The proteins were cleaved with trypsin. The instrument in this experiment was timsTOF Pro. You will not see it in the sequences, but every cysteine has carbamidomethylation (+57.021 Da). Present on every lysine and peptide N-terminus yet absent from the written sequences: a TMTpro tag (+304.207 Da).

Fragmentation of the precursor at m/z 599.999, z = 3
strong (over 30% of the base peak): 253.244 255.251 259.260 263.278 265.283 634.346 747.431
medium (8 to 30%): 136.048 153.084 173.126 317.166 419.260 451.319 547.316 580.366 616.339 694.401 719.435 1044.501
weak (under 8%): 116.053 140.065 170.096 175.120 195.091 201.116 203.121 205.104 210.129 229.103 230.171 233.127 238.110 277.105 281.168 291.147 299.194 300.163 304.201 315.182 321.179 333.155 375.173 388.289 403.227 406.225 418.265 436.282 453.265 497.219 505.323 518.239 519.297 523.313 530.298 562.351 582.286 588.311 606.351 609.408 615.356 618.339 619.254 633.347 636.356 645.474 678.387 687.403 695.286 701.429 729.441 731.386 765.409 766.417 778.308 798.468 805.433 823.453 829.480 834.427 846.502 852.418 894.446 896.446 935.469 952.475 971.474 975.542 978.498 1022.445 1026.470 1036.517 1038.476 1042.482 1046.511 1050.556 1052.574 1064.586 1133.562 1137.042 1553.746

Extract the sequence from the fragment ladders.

Precursor neutral mass is 1796.975 Da (m/z 599.999, charge state 3+).

y ladder (C-terminus first), start = water + proton (19.018):
y1 451.319: +432.301 = K(+304.21)
y2 580.366: +129.047 = E
y3 694.401: +114.035 = N
y4 823.453: +129.052 = E
MH+ - last y ion: 974.53 = a gap (residues unknown)

Starting from a proton (1.007), the b series reads from the N-terminus:
b1 419.260: +418.253 = N with the terminal +304.21
b2 547.316: +128.056 = Q
b3 634.346: +87.030 = S
b4 747.431: +113.085 = L/I
b5 846.502: +99.071 = V
b6 975.542: +129.040 = E

The matched peptide is NQSLVEENEK, calculated mass 1796.977 Da. The steps do not tell L from I, so the letters chosen there are not shown by the ladders.

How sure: 0.99
Annotated peaks: 403.227 [y4-H2O++] | 419.260 [b1] | 451.319 [y1] | 530.298 [b2-NH3] | 547.316 [b2] | 562.351 [y2-H2O] | 580.366 [y2] | 606.351 [a3] | 616.339 [b3-H2O] | 634.346 [b3] | 694.401 [y3] | 719.435 [a4] | 747.431 [b4] | 805.433 [y4-H2O] | 823.453 [y4] | 829.480 [b5-NH3] | 846.502 [b5] | 935.469 [y5-NH3] | 952.475 [y5] | 975.542 [b6]